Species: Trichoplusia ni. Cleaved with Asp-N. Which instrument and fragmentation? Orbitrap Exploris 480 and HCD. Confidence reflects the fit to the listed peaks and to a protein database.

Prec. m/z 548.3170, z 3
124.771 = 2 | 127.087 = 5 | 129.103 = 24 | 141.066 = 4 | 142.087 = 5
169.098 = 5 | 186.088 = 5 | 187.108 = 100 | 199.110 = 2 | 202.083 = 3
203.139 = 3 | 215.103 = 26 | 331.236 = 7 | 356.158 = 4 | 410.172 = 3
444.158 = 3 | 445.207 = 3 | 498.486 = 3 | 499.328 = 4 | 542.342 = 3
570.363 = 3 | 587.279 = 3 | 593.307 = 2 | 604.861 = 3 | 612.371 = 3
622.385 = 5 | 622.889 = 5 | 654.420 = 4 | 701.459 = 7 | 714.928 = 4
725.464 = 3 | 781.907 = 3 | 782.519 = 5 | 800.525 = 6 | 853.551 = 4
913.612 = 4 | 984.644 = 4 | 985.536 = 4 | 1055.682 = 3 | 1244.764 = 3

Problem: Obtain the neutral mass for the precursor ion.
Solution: M = (m/z − 1.00728) × 3 = 1641.929 Da.

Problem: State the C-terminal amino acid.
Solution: That is leucine or isoleucine (L/I).

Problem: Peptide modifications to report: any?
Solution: No modification to report.

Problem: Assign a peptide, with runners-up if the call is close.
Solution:
1. DVANSTAALVKEIKAL 99%

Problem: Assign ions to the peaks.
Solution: 203.139 is y2 +AL | 331.236 is y3 +K | 701.459 is y6 +KEI | 800.525 is y7 +V | 913.612 is y8 +L | 984.644 is y9 +A | 1055.682 is y10 +A | 622.385 is y12++ +ST | 714.928 is y14++ +AN | 215.103 is b2 +DV | 782.519 is y7-H2O | 570.363 is y11-NH3++ | 187.108 is a2 | 186.088 is int AN | 202.083 is int NS | 499.328 is int KEIK | 622.889 is y12++ iso1

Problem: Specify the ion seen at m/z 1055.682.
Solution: What appears at m/z 1055.682 is y10, namely the last 10 residues (AALVKEIKAL), charge 1+.

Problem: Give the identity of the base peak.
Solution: The peak at m/z 187.108 belongs to a2, i.e. the first 2 residues (DV), charge 1+, minus CO.

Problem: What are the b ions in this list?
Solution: b2.

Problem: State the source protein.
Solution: Talin-1 isoform X1 (LOC113499982, A0A7E5W6Y1), residues 1548 to 1563.